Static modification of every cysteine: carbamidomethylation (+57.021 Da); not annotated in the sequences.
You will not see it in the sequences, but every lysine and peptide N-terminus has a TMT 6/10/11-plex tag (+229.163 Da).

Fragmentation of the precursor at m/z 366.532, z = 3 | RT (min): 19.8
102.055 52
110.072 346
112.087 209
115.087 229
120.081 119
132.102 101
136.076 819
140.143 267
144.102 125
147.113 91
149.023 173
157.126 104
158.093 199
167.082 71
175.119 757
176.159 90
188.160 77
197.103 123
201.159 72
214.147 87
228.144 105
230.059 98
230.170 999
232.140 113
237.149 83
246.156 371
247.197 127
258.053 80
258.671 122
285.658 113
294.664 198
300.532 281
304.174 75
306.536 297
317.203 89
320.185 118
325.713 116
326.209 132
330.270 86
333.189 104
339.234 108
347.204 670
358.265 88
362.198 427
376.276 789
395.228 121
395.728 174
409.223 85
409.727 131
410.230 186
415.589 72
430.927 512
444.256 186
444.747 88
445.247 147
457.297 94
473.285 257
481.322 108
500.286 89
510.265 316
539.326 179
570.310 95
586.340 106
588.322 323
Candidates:
1. VSGDTSFR - 95%
PTMs: only the fixed ones; Molecular formula: C44[13C]4H77N12[15N]O16; Monoisotopic mass: 1096.5716 Da; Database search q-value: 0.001; Protein's organism: Mus musculus; Precursor neutral mass: 1096.574 Da; Order taken from the database: V1-G3, S6-F7
Explained peaks: 112.09 [imm(R-NH3)]; 120.08 [imm(F)]; 158.09 [y1-NH3]; 175.12 [y1]; 230.17 [whole tag]; 409.22 [y3]; 473.29 [b3]; 510.27 [y4]; 570.31 [b4-H2O]; 588.32 [b4]

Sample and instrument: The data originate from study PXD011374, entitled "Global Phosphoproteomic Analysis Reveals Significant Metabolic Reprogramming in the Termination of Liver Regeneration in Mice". In terms of species, the sample is from Mus musculus. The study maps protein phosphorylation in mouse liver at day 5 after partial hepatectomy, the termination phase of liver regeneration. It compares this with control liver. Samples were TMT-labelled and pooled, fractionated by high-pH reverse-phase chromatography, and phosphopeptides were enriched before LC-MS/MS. Recorded for this sample: material: liver; extract: phosphopeptides (IMAC enrichment). Enzymatic digestion was performed using trypsin. Recorded with HCD fragmentation (instrument: Q Exactive Plus).